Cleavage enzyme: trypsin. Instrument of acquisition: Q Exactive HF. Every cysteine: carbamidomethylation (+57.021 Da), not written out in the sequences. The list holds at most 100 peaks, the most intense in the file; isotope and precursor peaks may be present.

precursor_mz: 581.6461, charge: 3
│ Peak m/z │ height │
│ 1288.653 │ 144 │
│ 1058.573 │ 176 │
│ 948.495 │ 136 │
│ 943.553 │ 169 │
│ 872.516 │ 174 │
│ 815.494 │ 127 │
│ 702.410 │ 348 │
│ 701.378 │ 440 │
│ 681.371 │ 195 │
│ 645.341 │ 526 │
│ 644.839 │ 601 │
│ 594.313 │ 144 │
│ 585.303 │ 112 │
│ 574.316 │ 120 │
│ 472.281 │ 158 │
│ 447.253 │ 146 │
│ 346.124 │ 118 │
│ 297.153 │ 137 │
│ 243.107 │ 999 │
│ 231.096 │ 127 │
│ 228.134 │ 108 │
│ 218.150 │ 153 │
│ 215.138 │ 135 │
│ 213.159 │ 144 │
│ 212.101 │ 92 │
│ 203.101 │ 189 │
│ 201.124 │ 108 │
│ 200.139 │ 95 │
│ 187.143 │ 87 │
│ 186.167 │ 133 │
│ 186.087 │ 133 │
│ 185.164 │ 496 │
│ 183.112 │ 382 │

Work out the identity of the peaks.
y2 218.150
y5 574.316
y6 702.410
y7 815.494
y8 872.516
y9 943.553
y9^2 472.281
y10 1058.573
y11^2 594.313
y12^2 644.839
y13^2 701.378
b3 243.107
b12^2 585.303
y2-H2O 200.139
y2-NH3 201.124
VI-CO internal 185.164
GQ internal 186.087
IT-CO internal 187.143
TE-CO internal 203.101
VI internal 213.159
IT internal 215.138
QV internal 228.134
TE internal 231.096
TED internal 346.124
VI-CO internal iso1 186.167
y12^2 iso1 645.341

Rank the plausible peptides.
GGQVITEDAGLKLENAK - 0.99